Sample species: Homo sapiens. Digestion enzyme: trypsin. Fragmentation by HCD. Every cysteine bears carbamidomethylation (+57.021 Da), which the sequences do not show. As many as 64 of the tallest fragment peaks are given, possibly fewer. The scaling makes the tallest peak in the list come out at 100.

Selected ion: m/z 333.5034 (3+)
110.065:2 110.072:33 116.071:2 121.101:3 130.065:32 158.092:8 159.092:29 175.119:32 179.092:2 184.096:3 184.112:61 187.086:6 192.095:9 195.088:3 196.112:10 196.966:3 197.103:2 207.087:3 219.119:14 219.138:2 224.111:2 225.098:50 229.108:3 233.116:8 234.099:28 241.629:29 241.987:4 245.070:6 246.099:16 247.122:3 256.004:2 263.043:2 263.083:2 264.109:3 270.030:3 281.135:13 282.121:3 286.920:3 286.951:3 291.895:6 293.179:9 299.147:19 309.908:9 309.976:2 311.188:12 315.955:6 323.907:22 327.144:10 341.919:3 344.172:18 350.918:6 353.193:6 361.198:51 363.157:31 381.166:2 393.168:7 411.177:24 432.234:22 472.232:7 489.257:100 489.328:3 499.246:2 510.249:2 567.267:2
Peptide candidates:
- HSWVGAWR, 99%
Modifications: none | Elemental formula: C47H63N15O10 | Theoretical neutral mass: 997.4882 Da | Bond coverage: 6 of 7 | Protein match: Killer cell lectin-like receptor subfamily G member 2 (KLRG2, A4D1S0) | Residues: 346-353 | Order taken from the database: H1-S2
Peak identities: 110.072 [H immonium] | 158.092 [y1-NH3+] | 159.092 [W immonium] | 175.119 [y1+] | 197.103 [a2+] | 207.087 [b2-H2O+] | 225.098 [b2+] | 344.172 [y2-NH3+] | 361.198 [y2+] | 393.168 [b3-H2O+] | 411.177 [b3+] | 432.234 [y3+] | 472.232 [y4-NH3+] | 489.257 [y4+] | 510.249 [b4+] | 567.267 [b5+]